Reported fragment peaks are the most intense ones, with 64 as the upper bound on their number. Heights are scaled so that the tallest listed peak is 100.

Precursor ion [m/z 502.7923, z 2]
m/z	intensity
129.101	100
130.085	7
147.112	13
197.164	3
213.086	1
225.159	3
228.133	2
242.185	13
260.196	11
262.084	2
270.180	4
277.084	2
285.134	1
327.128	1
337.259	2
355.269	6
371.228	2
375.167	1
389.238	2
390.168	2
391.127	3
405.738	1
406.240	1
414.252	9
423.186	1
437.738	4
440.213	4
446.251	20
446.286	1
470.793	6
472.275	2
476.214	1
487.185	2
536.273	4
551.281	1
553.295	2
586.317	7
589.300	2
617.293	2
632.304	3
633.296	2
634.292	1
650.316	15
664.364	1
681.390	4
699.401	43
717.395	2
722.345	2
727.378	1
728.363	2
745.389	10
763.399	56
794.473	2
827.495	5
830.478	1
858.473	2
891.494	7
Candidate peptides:
* LKLNM[Oxidation]EIK (very high)
Modifications: oxidation on M5
Formula: C44H81N11O13S
Error: -3.5 ppm
Bond coverage: 7 of 7
Protein match: Copper-containing nitrite reductase (Fjoh_2418, A5FH74)
Observed mass: 1003.570 Da
Order taken from the database: none
Peak annotations: y1-H2O 129.10, y6 763.40, y6-CH4SO 699.40, y7++ 446.25, y5 650.32, y1 147.11, b2 242.19, y2 260.20, b6 745.39, y7-CH4SO++ 414.25, y5-CH4SO 586.32, y1-NH3 130.09, y7 891.49, precursor-CH4SO++ 470.79, b3 355.27, y7-CH4SO 827.50, b6-CH4SO 681.39, y4 536.27, y7-NH3++ 437.74, NM[Oxidation]E internal 391.13, b2-NH3 225.16, y5-H2O 632.30, y4-CH4SO 472.28, b7 858.47, b6-NH3 728.36, y3-H2O 371.23, a6 717.40, NM[Oxidation] internal 262.08, LN internal 228.13, b7-CH4SO 794.47, y3 389.24, M[Oxidation]E internal 277.08, b3-H2O 337.26, M[Oxidation]EI internal 390.17, a7 830.48, b6-H2O 727.38, LNM[Oxidation] internal 375.17

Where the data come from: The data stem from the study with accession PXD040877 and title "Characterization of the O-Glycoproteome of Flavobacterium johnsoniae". Taxon: Flavobacterium johnsoniae UW101. The sample: strain: UW101; extract: SDS-PAGE gel bands, trypsin digest. Protease used: trypsin. Source instrument: Orbitrap Fusion Lumos.